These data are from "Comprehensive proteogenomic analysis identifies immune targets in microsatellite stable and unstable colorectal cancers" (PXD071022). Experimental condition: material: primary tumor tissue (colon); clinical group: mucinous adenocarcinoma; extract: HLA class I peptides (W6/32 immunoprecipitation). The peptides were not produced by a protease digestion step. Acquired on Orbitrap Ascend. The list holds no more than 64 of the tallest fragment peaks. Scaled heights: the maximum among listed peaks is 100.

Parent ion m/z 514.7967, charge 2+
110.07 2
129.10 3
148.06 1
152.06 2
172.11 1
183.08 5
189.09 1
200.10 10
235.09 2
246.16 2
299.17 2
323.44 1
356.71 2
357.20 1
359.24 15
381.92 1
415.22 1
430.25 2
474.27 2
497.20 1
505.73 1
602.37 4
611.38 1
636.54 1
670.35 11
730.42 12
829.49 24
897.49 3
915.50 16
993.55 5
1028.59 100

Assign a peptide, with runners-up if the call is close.
AQVQKDARI
Conf.: very strong

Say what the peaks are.
y(3): 359.24
y(4): 474.27
y(5): 602.37
y(6): 730.42
y(7): 829.49
b(2): 200.10
b(3): 299.17
b(6): 670.35
b(8): 897.49
y(6)-H2O²⁺: 356.71
y(6)-NH3²⁺: 357.20
b(2)-NH3: 183.08
a(2): 172.11
p: 1028.59

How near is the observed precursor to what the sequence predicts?
The calculated m/z is 514.7960, so the error is +1.4 ppm.

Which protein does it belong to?
Flotillin-1 (FLOT1, O75955), residues 170 to 178.